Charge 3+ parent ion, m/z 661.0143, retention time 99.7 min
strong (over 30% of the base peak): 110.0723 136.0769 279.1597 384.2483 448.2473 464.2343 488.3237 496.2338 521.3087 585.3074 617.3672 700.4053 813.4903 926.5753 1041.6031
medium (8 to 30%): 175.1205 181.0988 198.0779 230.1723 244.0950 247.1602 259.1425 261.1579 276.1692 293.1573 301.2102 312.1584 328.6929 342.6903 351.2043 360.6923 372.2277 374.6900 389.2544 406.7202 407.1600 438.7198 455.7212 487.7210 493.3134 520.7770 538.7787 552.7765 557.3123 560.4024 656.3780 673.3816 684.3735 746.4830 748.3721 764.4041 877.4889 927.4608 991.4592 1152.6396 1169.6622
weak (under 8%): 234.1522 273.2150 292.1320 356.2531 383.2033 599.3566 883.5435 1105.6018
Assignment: (tmt)-AM(ox)HYQDLIM(ox)EVLTR
P(correct): 99%
Mods: a TMT 6/10/11-plex tag on the N-terminus, oxidation on M2 and oxidation on M9 | Formula: C83[13C]4H142N21[15N]O26S2 | Monoisotopic mass: 1980.0012 Da | Share of listed intensity explained: 72% | Backbone bonds with an ion: 13 of 13 | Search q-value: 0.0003 | Protein: RNAP delta factor (Dhaf_4845, B8FZ88) | Location: 33-46 | Organism: Desulfitobacterium hafniense | Neutral mass: 1980.021 Da
Labelled peaks: 136.0769 [Imm-Y]; 700.4053 [y6-CH4SO]; 496.2338 [b6++]; 521.3087 [b3-CH4SO]; 585.3074 [b3]; 813.4903 [y7-CH4SO]; 1041.6031 [y9-CH4SO]; 384.2483 [b2-CH4SO]; 926.5753 [y8-CH4SO]; 448.2473 [b2]; 617.3672 [y5]; 488.3237 [y4]; 110.0723 [Imm-H]; 293.1573 [b3++]; 175.1205 [y1]; 764.4041 [y6]; 1169.6622 [y10-CH4SO]; 301.2102 [b1]; 557.3123 [a3]; 438.7198 [b5++]; 259.1425 [y2-NH3]; 684.3735 [b4-CH4SO]; 389.2544 [y3]; 927.4608 [b6-CH4SO]; 374.6900 [b4++]; 407.1600 [internal YQD]; 230.1723 [cleaved tag]; 552.7765 [b7++]; 244.0950 [internal QD]; 748.3721 [b4]; 877.4889 [y7]; 276.1692 [y2]; 372.2277 [y3-NH3]; 487.7210 [b6-NH3++]; 991.4592 [b6]; 292.1320 [internal YQ]; 1105.6018 [y9]; 599.3566 [y5-H2O]; 273.2150 [a1]

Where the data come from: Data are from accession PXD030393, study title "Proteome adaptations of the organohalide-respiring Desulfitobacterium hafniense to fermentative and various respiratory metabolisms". The origin of the sample is Desulfitobacterium hafniense DCB-2. Sample conditions: strain: DCB-2; material: cells; extract: OFF-Gel peptide fraction; fraction: 05. Protease: trypsin. Instrument: Orbitrap Fusion Lumos (fragmentation by HCD).